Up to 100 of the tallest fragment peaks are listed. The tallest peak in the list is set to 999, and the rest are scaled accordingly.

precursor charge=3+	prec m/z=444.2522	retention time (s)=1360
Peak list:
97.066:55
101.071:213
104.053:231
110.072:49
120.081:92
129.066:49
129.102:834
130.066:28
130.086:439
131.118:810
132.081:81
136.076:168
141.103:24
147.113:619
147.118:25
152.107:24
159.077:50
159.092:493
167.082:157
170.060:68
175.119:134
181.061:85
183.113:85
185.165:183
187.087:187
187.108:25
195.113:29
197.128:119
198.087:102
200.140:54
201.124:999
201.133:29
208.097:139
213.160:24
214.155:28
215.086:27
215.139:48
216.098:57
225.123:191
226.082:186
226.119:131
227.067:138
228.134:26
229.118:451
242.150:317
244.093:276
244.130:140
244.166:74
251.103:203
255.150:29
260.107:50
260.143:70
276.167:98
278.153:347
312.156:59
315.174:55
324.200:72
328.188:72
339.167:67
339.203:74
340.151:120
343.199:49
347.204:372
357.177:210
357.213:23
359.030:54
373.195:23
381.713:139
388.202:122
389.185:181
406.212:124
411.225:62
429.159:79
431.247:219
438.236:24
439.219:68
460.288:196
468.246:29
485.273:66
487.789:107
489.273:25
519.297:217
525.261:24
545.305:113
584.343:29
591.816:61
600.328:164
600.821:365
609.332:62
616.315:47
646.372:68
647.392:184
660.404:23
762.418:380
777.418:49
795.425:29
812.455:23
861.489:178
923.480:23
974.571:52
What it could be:
- LQDLVDKLQMK - firm
Molecular formula: C58H103N15O18S; Calculated monoisotopic mass: 1329.7326 Da; Precursor mass error: +1.6 ppm; Intensity explained: 46%; Backbone bonds with an ion: 10 of 10; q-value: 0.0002; Neutral mass: 1329.735 Da
Marked peaks: y(1)-H2O = 129.102, y(1) = 147.113, y(1)-NH3 = 130.086, y(6) = 762.418, y(10)-NH3^2 = 600.821, y(2) = 278.153, b(2) = 242.150, Imm-M = 104.053, y(7)^2 = 431.247, y(4) = 519.297, Imm-Q = 101.071, b(3) = 357.177, b(2)-NH3 = 225.123, y(5) = 647.392, y(3)-NH3 = 389.185, y(7) = 861.489, y(10)-H2O^2 = 600.328, y(6)^2 = 381.713, y(3) = 406.212, y(3)-H2O = 388.202, b(3)-NH3 = 340.151, y(9)^2 = 545.305, y(8)^2 = 487.789, y(5)^2 = 324.200, DLV internal = 328.188, y(2)-H2O = 260.143, b(3)-H2O = 339.167, DKLQ internal = 485.273, y(10)^2 = 609.332, y(8) = 974.571, VDK internal = 343.199, b(7)-NH3 = 795.425, a(2) = 214.155, DKL internal = 357.213, b(7) = 812.455

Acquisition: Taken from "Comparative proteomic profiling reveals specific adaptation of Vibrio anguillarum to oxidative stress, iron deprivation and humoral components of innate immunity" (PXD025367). Recorded for this sample: organism: Vibrio anguillarum. Enzymatic digestion was performed using trypsin. The measurements used Q Exactive as the mass spectrometer and HCD for fragmentation.